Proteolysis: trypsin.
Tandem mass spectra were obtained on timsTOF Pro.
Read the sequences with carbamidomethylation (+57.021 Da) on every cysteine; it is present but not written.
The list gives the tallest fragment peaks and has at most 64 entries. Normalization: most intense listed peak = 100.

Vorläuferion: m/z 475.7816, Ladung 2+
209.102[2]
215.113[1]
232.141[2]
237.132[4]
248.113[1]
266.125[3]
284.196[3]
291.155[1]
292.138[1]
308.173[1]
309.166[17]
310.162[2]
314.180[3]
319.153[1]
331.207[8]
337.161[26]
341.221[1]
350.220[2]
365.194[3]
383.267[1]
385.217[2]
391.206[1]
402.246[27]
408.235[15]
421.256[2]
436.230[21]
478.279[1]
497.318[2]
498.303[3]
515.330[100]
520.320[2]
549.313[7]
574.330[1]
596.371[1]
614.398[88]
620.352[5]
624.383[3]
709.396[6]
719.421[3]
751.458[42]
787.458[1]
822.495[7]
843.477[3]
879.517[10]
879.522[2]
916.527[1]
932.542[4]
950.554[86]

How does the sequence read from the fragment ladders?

Precursor neutral mass is 949.549 Da (m/z 475.7816, charge state 2+).

In the y series, reading runs from the C-terminus and begins at water plus a proton (19.018):
y2 232.141: +213.123 = a gap, perhaps G + R, or N + V
y3 331.207: +99.066 = V
y4 402.246: +71.039 = A
y5 515.330: +113.084 = L/I
y6 614.398: +99.068 = V
y7 751.458: +137.060 = H
y8 822.495: +71.037 = A
y9 879.517: +57.022 = G
From the last y ion to the whole peptide (MH+): 71.04 = A

b-ion ladder, read starting at the N-terminus, from a single proton (1.007):
b? 337.161: +336.154 = a gap of unknown composition
b? 436.230: +99.069 = V
b? 549.313: +113.083 = L/I
b? 620.352: +71.039 = A
b? 719.421: +99.069 = V
From the last b ion up to MH+ less water: 213.12 = a gap, perhaps G + R, or N + V

So far the sequence reads AGAHVLAV[gap 213.123], with masses in place of the unread parts. L stands for leucine or isoleucine, which have the same mass.

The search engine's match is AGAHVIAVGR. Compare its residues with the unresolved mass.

GR weighs 213.123, for the gap of 213.123.
The whole peptide comes to 949.546 Da, against 949.549 measured.

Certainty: near certain, 99%
Annotation:
209.102,internal AH
215.113,y2-NH3
232.141,y2
266.125,internal GAH
284.196,internal VIA
308.173,internal AHV
309.166,a4
314.180,y3-NH3
319.153,b4-H2O
331.207,y3
337.161,b4
350.220,internal HVI
365.194,internal GAHV
383.267,internal VIAV
385.217,y4-NH3
402.246,y4
408.235,a5
421.256,internal AHVI
436.230,b5
498.303,y5-NH3
515.330,y5
549.313,b6
614.398,y6
620.352,b7
719.421,b8
751.458,y7
822.495,y8
879.517,y9
950.554,precursor